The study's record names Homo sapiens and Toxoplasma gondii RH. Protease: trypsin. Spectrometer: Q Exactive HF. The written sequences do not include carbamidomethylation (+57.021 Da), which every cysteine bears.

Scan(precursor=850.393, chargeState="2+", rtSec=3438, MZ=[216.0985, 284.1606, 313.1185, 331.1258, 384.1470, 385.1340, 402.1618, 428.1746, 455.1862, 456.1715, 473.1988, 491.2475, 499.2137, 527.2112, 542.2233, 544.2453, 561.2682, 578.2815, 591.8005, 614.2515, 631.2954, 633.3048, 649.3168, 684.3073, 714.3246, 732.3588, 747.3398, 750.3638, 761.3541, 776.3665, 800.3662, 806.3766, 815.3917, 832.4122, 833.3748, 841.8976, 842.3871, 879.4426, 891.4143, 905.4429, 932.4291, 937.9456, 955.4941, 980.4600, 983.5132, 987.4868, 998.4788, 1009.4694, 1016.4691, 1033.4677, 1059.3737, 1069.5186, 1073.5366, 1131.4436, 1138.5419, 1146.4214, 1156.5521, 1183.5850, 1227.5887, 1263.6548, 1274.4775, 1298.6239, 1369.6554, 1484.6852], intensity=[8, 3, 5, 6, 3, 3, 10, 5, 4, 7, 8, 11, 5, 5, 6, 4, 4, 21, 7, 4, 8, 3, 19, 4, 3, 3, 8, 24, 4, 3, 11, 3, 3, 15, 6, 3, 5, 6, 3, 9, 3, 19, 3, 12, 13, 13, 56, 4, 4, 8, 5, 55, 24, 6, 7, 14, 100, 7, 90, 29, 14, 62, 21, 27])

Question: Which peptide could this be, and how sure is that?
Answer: NTDAAASAFTTASGEASK (0.99)

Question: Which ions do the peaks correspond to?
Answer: {"b2": 216.0985, "b3-H2O": 313.1185, "b3": 331.1258, "b4-NH3": 385.1340, "b4": 402.1618, "b5-H2O": 455.1862, "b5-NH3": 456.1715, "b5": 473.1988, "y5": 491.2475, "b6-NH3": 527.2112, "y6": 578.2815, "y7": 649.3168, "y8-H2O": 732.3588, "y8": 750.3638, "y10": 998.4788, "b11-H2O": 1033.4677, "y11": 1069.5186, "y12-H2O": 1138.5419, "y12": 1156.5521, "y13": 1227.5887, "y14": 1298.6239, "y15": 1369.6554, "y16": 1484.6852}